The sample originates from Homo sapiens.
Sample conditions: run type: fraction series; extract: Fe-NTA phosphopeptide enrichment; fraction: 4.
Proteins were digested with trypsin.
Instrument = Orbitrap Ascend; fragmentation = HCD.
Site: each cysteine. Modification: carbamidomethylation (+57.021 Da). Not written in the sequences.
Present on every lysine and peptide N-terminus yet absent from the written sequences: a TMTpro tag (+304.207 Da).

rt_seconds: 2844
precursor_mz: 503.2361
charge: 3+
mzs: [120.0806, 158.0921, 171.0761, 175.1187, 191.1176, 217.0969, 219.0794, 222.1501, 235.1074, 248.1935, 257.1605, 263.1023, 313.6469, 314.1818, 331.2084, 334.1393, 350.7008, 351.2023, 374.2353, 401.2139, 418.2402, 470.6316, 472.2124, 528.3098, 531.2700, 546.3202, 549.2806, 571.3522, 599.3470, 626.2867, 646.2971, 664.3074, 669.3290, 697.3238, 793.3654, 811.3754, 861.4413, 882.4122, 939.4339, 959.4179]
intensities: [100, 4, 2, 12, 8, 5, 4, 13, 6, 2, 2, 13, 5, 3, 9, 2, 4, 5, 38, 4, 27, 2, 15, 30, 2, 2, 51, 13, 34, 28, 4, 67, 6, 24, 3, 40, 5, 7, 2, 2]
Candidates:
1) S[Phospho]PGAFDMSGVR	very high, 99%
Modified residues: phosphorylation on S1; Theoretical neutral mass: 1506.6863 Da; Bonds covered: 9 of 10; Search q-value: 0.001; From protein: Epsin-1 (EPN1, Q9Y6I3); Residues: 435-445; Order not fixed by the main ion series: G9-V10
Assignments: 120.0806 (imm(F)), 664.3074 (y6), 549.2806 (y5), 811.3754 (y7), 599.3470 (b4-H3PO4), 528.3098 (b3-H3PO4), 626.2867 (b3), 418.2402 (y4), 697.3238 (b4), 472.2124 (b1), 263.1023 (int(FD)), 175.1187 (y1), 331.2084 (y3), 882.4122 (y8), 235.1074 (int(FD-CO)), 669.3290 (a4), 861.4413 (b6-H3PO4), 158.0921 (y1-NH3), 219.0794 (int(MS)), 401.2139 (y4-NH3), 646.2971 (y6-H2O), 793.3654 (y7-H2O), 314.1818 (y3-NH3), 939.4339 (y9), 257.1605 (y2-NH3), 531.2700 (y5-H2O), 959.4179 (b6), 334.1393 (int(AFD))